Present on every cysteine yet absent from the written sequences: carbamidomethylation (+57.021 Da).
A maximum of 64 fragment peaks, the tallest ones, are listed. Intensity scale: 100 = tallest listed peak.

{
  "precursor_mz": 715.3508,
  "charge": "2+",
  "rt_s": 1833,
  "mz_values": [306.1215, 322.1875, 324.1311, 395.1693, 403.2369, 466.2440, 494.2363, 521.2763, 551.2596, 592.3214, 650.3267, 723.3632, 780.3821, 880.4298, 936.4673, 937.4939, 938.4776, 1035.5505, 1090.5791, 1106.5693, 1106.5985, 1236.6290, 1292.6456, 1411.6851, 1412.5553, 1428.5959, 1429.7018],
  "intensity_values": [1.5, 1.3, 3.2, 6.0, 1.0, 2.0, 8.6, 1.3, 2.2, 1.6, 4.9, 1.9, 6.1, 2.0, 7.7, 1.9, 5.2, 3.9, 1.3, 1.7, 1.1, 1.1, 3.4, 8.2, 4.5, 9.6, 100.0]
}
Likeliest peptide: HGEAVGVGMAQAFR [99%]
Modifications: none
Bonds covered: 9 of 13
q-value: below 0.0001
Precursor neutral mass: 1428.687 Da
Order taken from the database: G2-E3, A10-A12, F13-R14
Marked peaks:
1429.7018: parent
494.2363: b5
936.4673: y9
780.3821: y7
395.1693: b4
650.3267: b7
1035.5505: y10
1292.6456: y13
324.1311: b3
551.2596: b6
466.2440: a5
723.3632: y6
1106.5693: y11
592.3214: y5
306.1215: b3-H2O
322.1875: y2

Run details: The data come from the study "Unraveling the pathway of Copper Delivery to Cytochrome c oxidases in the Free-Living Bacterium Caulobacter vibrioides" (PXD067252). Sample: Caulobacter vibrioides NA1000. The sample was digested using trypsin. Spectra from timsTOF Pro.